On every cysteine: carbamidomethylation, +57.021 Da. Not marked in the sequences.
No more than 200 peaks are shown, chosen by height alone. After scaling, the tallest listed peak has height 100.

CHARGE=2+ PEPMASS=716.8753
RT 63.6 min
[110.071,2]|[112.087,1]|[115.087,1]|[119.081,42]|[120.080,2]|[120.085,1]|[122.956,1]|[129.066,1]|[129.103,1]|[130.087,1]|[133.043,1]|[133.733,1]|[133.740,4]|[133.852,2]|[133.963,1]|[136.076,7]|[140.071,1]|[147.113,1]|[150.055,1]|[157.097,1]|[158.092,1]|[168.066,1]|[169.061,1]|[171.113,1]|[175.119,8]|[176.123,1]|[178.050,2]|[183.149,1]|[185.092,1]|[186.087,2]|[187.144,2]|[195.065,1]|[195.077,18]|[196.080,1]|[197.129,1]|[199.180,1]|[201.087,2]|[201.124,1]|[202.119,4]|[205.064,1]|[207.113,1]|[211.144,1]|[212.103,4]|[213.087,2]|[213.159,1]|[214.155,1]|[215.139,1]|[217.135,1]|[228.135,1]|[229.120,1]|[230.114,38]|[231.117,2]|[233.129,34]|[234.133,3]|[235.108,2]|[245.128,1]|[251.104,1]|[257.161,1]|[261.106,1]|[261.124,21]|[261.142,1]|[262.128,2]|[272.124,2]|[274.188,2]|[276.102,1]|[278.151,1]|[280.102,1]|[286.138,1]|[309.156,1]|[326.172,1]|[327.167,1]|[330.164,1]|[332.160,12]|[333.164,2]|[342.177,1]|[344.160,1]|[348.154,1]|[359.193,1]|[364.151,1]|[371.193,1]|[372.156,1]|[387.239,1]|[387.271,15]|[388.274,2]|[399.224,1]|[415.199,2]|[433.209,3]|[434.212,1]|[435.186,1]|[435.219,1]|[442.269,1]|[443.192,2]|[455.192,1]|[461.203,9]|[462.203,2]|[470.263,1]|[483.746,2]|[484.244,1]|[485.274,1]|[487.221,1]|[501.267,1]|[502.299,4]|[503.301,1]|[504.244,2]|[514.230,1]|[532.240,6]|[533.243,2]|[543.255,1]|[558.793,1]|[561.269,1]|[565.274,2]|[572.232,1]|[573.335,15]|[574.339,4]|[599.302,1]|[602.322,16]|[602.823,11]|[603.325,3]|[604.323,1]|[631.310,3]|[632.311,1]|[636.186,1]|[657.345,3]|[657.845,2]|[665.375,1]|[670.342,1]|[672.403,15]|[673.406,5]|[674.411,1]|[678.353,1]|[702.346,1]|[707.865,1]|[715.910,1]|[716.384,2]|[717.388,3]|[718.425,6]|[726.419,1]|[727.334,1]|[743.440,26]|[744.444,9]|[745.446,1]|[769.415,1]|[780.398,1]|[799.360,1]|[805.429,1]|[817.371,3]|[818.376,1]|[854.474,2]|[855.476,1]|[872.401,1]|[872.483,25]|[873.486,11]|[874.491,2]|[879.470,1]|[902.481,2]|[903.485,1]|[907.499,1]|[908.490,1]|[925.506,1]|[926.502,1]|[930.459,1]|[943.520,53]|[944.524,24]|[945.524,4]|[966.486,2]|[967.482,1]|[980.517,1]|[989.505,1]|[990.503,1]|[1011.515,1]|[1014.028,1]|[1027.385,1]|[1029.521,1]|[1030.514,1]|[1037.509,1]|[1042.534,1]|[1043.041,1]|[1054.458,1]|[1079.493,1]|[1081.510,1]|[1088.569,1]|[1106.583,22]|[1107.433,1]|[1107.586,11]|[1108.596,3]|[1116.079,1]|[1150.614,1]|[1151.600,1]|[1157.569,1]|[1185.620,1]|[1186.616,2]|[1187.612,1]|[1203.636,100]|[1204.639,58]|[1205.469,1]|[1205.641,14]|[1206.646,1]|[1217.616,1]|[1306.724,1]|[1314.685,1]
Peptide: TQPYAEAVADLVR (confidence 0.99)
PTMs: none
Theoretical neutral mass: 1431.7358 Da
Precursor mass error: +0.2 ppm
Share of listed intensity explained: 79%
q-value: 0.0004
Residues the ladder does not order: T1-Q2
Annotation: 112.09 -> imm. R-17 | 136.08 -> imm. Y | 158.09 -> y1-17 | 171.11 -> internal AV | 175.12 -> y1 | 176.12 -> y1 M+1 | 201.09 -> internal AE | 201.12 -> internal DL-28 | 202.12 -> a2 | 207.11 -> internal YA-28 | 212.10 -> b2-18 | 213.09 -> b2-17 | 213.16 -> internal LV | 229.12 -> internal DL | 230.11 -> b2 | 231.12 -> b2 M+1 | 233.13 -> internal PY-28 | 234.13 -> internal PY-28 M+1 | 235.11 -> internal YA | 257.16 -> y2-17 | 261.12 -> internal PY | 262.13 -> internal PY M+1 | 272.12 -> internal AEA | 274.19 -> y2 | 286.14 -> internal VAD | 309.16 -> b3-18 | 327.17 -> b3 | 332.16 -> internal PYA | 333.16 -> internal PYA M+1 | 364.15 -> internal YAE | 371.19 -> internal AEAV | 387.27 -> y3 | 388.27 -> y3 M+1 | 399.22 -> internal VADL | 435.19 -> internal YAEA | 461.20 -> internal PYAE | 462.20 -> internal PYAE M+1 | 485.27 -> y4-17 | 502.30 -> y4 | 503.30 -> y4 M+1 | 532.24 -> internal PYAEA | 533.24 -> internal PYAEA M+1 | 543.26 -> b5-18 | 561.27 -> b5 | 573.34 -> y5 | 574.34 -> y5 M+1 | 602.32 -> y11(2+) | 602.82 -> y11(2+) M+1 | 603.33 -> y11(2+) M+2 | 631.31 -> internal PYAEAV | 632.31 -> internal PYAEAV M+1 | 657.35 -> y12-18(2+) | 657.85 -> y12-18(2+) M+1 | 672.40 -> y6 | 673.41 -> y6 M+1 | 674.41 -> y6 M+2 | 707.87 -> prec-18(2+) | 726.42 -> y7-17 | 743.44 -> y7 | 744.44 -> y7 M+1 | 745.45 -> y7 M+2 | 854.47 -> y8-18 | 855.48 -> y8-18 M+1 | 872.48 -> y8 | 873.49 -> y8 M+1 | 874.49 -> y8 M+2 | 925.51 -> y9-18 | 926.50 -> y9-18 M+1 | 943.52 -> y9 | 944.52 -> y9 M+1 | 945.52 -> y9 M+2 | 1088.57 -> y10-18 | 1106.58 -> y10 | 1107.59 -> y10 M+1 | 1108.60 -> y10 M+2 | 1185.62 -> y11-18 | 1186.62 -> y11-17 | 1187.61 -> y11-17 M+1 | 1203.64 -> y11 | 1204.64 -> y11 M+1 | 1205.64 -> y11 M+2 | 1206.65 -> y11 M+3
Looks chimeric with: HAGAEVICTDVGM[Oxidation]AFPLDPPELM[Oxidation]AHR [z=4] - 565.27 -> b6 | 678.35 -> b7 | 966.49 -> y8 | 1054.46 -> b10 | 1081.51 -> y9

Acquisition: Enzyme used for proteolysis: trypsin. Which instrument and fragmentation? Orbitrap Exploris 480 and HCD.